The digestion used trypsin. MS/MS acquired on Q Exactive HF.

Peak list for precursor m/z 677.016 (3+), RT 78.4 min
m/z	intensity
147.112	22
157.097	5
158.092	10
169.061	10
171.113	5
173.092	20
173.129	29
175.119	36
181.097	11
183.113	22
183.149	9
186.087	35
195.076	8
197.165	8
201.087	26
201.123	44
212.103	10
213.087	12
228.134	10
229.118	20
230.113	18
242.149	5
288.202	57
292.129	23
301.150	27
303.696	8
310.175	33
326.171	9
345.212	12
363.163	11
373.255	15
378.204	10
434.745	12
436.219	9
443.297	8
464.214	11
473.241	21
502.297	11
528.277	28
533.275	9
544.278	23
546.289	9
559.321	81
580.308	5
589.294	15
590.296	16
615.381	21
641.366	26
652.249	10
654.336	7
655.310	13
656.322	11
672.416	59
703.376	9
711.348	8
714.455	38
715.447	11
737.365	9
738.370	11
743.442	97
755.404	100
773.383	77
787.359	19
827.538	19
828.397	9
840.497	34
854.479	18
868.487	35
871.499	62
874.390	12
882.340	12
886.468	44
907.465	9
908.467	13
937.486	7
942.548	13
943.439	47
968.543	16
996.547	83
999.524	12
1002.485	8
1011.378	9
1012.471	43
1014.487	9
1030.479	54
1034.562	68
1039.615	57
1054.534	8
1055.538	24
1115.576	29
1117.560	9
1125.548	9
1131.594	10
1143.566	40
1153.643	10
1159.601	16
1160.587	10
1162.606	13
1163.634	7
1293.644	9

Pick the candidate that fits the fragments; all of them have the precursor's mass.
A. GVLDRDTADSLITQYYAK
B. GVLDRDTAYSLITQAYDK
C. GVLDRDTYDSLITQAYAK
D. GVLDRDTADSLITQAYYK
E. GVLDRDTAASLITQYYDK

D, i.e. GVLDRDTADSLITQAYYK. Matched b and y ions: 8 for A, 3 for B, 3 for C, 10 for D and 2 for E.

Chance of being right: 99%
Annotation:
147.112	y1
157.097	b2
310.175	y2
473.241	y3
544.278	y4
655.310	y5-NH3
773.383	y6
886.468	y7
943.439	b9
1002.485	a10
1012.471	b10-H2O
1030.479	b10
1115.576	a11
1125.548	b11-H2O
1143.566	b11